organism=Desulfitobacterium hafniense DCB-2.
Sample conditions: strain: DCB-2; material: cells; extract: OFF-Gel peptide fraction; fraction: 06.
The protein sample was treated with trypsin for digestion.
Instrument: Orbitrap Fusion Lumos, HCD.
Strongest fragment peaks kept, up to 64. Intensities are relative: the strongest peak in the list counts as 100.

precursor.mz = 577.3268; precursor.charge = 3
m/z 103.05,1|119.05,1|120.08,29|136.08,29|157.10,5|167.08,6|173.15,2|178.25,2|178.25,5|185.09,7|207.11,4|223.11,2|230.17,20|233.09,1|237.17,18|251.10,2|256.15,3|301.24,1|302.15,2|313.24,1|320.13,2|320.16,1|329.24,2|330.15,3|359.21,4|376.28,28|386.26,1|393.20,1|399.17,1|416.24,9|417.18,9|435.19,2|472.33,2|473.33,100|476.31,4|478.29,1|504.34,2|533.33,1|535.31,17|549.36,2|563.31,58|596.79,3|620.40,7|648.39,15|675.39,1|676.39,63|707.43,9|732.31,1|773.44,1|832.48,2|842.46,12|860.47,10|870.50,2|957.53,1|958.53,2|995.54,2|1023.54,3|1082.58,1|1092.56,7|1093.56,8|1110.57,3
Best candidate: [+229.1629]-EGFIPSYSFPK[+229.1629]
Estimated confidence: secure, 99%
Formula: C78[13C]8H126N14[15N]2O21
Mass error: +5.4 ppm
Matched intensity: 89%
Source protein: DEAD/DEAH box helicase domain protein (Dhaf_0631, B8FV51)
Position in protein: 1281-1291
Organism: Desulfitobacterium hafniense
Observed mass: 1728.959 Da
Identified fragments: 473.33 y2+ | 676.39 b4+ | 563.31 b3+ | 120.08 imm(F) | 136.08 imm(Y) | 376.28 y1+ | 230.17 tag ion | 237.17 y2++ | 535.31 a3+ | 648.39 a4+ | 842.46 b6-H2O+ | 860.47 b6+ | 416.24 b2+ | 707.43 y4+ | 1093.56 b8-H2O+ 13C | 620.40 y3+ | 1092.56 b8-H2O+ | 185.09 internal PS | 167.08 internal PS-H2O | 157.10 internal PS-CO | 359.21 b1+ | 1110.57 b8+ | 1023.54 b7+ | 435.19 internal PSYS | 995.54 a7+ | 832.48 a6+ | 251.10 internal SY | 870.50 y5+ | 223.11 internal SY-CO | 957.53 y6+ | 233.09 internal SY-H2O | 773.44 b5+ | 1082.58 a8+